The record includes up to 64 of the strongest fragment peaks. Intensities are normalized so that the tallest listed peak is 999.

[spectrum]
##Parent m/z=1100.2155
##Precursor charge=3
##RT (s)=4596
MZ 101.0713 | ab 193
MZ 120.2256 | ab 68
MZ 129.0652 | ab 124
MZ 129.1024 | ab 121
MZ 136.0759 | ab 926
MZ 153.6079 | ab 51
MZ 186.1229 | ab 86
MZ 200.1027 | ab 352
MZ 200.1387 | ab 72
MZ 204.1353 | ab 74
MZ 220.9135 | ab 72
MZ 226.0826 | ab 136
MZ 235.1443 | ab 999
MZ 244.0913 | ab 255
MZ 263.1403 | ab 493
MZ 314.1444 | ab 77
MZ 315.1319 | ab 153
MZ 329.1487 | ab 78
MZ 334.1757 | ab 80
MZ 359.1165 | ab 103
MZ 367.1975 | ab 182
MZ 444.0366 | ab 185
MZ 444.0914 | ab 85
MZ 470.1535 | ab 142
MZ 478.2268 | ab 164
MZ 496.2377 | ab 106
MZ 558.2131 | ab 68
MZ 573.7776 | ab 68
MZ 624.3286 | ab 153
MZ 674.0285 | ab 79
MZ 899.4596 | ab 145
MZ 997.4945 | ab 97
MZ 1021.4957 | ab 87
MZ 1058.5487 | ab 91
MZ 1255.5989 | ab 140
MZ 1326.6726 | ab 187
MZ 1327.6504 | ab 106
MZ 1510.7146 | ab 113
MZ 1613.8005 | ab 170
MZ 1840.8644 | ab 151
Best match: YVAQNEDVNLLGAADISAQALENFQKEYGK (prob. 90%)
Modifications: none
Chemical formula: C145H224N38O50
Error: +2.8 ppm
Cleavages seen: 8 of 29
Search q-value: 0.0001
Neutral mass: 3297.625 Da
Order not shown by the fragments: Y1-V2, Q4-Q19, A20-N23, F24-Q25, G29-K30
Ion assignments:
101.0713	imm. Q
129.0652	GA internal
129.1024	y1-H2O
136.0759	imm. Y
186.1229	y2-H2O
200.1027	AQ internal
204.1353	y2
226.0826	NE-H2O internal
235.1443	a2
244.0913	NE internal
263.1403	b2
314.1444	AQN internal
315.1319	GAAD internal
334.1757	b3
359.1165	NED internal
367.1975	y3
478.2268	y4-H2O
496.2377	y4
624.3286	y5
899.4596	y7
1326.6726	y11

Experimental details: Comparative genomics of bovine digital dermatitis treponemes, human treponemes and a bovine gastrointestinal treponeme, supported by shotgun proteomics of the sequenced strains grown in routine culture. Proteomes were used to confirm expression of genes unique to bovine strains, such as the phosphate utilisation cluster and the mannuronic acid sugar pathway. Sample conditions: material: cell pellet. Protease used: trypsin. Instrument | Q Exactive.